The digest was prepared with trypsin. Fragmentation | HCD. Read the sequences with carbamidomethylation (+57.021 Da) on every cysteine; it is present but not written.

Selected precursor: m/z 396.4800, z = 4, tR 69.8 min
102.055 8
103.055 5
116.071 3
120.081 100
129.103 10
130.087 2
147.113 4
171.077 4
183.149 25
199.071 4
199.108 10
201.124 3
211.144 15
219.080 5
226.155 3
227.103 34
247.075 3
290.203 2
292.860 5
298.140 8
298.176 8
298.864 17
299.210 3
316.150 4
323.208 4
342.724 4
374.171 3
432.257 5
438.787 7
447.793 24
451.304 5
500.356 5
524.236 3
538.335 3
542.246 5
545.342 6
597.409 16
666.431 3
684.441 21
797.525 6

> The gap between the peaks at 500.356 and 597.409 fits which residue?
Subtraction gives 97.053, which matches the residue mass of proline (P) (97.053).

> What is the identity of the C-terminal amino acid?
Lysine (K)

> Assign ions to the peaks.
147.113 = y1 +K, 500.356 = y4 +PKK, 597.409 = y5 +P, 299.210 = y5²⁺, 684.441 = y6 +S, 342.724 = y6²⁺, 797.525 = y7 +L, 447.793 = y8²⁺ +P, 298.864 = y8³⁺, 316.150 = b3 +ESV, 542.246 = b5 +PE, 129.103 = y1-H2O, 130.087 = y1-NH3, 666.431 = y6-H2O, 438.787 = y8-H2O²⁺, 199.071 = b2-H2O, 298.140 = b3-H2O, 524.236 = b5-H2O, 102.055 = a1, 183.149 = int PL-CO, 199.108 = int PE-CO, 201.124 = int LS, 211.144 = int PL, 226.155 = int PK, 227.103 = int PE, 298.176 = int PLS, 323.208 = int PPK, 374.171 = int PEF, 451.304 = int PPKK, 120.081 = imm F

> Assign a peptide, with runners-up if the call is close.
ESVPEFPLSPPKKK
Match probability: 0.90

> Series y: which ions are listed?
y1, y4, y5, y6, y7 and y8.

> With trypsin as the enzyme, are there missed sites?
Yes, 2; the enzyme did not cut after K12 and K13.

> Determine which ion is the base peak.
The ion imm F accounts for m/z 120.081: the immonium ion of phenylalanine.

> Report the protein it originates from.
Stathmin (STMN1, P16949), residues 30 to 43.